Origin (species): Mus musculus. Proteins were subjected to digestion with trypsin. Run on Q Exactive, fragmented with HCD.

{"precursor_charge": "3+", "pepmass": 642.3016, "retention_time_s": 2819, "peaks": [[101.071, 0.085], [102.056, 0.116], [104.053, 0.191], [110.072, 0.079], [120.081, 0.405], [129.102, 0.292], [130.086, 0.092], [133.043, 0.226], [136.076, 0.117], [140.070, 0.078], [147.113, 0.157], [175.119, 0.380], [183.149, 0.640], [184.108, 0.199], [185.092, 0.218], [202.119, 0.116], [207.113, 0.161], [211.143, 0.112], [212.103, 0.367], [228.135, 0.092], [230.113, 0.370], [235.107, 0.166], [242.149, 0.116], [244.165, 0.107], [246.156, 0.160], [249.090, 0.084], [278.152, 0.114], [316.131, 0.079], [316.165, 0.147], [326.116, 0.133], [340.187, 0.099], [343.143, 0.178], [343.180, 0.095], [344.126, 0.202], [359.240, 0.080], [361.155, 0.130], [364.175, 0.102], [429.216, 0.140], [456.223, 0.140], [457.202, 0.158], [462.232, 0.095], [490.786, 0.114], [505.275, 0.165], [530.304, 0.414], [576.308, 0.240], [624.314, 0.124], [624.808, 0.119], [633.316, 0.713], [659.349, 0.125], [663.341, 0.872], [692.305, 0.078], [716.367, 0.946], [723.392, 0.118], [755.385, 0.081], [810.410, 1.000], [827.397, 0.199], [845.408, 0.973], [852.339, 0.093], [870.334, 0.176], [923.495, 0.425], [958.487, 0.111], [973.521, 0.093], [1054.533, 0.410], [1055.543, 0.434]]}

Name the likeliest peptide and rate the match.
FSVQTM(ox)C(cam)PIEGEGNIAR
How sure: 0.99
Other possibilities: none

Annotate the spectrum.
175.12 (y1), 246.16 (y2), 359.24 (y3), 530.30 (y5), 659.35 (y6), 716.37 (y7), 845.41 (y8), 958.49 (y9), 1055.54 (y10), 235.11 (b2), 462.23 (b4), 827.40 (y8-H2O), 316.17 (b3-H2O), 692.31 (b6-H2O), 852.34 (b7-H2O), 207.11 (a2), 340.19 (internal PIE), 101.07 (imm Q), 102.06 (imm E), 104.05 (imm M), 120.08 (imm F), 133.04 (imm C(cam))